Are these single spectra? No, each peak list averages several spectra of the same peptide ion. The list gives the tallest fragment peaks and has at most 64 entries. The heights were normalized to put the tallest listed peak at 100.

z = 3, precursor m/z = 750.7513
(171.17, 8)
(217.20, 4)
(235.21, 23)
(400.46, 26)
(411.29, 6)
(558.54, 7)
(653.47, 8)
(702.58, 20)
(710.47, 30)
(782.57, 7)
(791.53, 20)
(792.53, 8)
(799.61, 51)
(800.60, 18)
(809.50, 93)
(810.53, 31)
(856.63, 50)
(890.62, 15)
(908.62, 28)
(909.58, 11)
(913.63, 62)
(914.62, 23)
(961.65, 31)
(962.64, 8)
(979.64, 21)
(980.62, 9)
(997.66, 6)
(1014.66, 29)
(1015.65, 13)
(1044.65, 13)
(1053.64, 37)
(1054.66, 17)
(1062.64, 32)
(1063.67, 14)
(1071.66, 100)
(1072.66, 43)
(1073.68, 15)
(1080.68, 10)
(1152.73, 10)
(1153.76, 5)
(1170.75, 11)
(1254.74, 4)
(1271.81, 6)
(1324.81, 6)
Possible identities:
1. HPFAVTGVVATVGTGGPPFVALR (99%)
Modifications: none
Theoretical neutral mass: 2249.2321 Da
Bonds covered: 13 of 22
Annotation:
702.58 → y(6)
799.61 → y(7) +P
400.46 → y(7)^2
856.63 → y(8) +G
913.63 → y(9) +G
1014.66 → y(10) +T
1071.66 → y(11) +G
1170.75 → y(12) +V
1271.81 → y(13) +T
235.21 → b(2) +HP
653.47 → b(6)
710.47 → b(7) +G
809.50 → b(8) +V
908.62 → b(9) +V
979.64 → b(10) +A
1080.68 → b(11) +T
782.57 → y(7)-NH3
997.66 → y(10)-NH3
1152.73 → y(12)-H2O
1254.74 → y(13)-NH3
1324.81 → y(14)-H2O
217.20 → b(2)-H2O
791.53 → b(8)-H2O
961.65 → b(10)-H2O
1062.64 → b(11)-H2O
890.62 → b(9)-H2O or y(19)-H2O^2
792.53 → b(8)-H2O 13C
800.60 → y(7) 13C
810.53 → b(8) 13C
909.58 → b(9) 13C
914.62 → y(9) 13C
962.64 → b(10)-H2O 13C
980.62 → b(10) 13C
1015.65 → y(10) 13C
1063.67 → b(11)-H2O 13C
1072.66 → y(11) 13C

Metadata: Organism: Zea mays. Tandem mass spectra were obtained by HCD. Fragment masses are of low resolution, good to about 0.5 m/z.